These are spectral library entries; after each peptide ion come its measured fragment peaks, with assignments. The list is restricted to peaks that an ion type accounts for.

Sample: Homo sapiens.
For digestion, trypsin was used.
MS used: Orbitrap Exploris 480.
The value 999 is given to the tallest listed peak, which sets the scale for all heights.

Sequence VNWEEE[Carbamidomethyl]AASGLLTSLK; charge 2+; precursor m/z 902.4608
147.116 151 y1
159.091 726 imm(W)
197.092 175 b2-NH3
214.119 262 b2
448.275 275 y4
731.464 288 y7
818.498 456 y8
889.535 641 y9
960.568 999 y10
1146.632 464 y11
1275.681 620 y12
1404.720 466 y13
Match probability: 0.85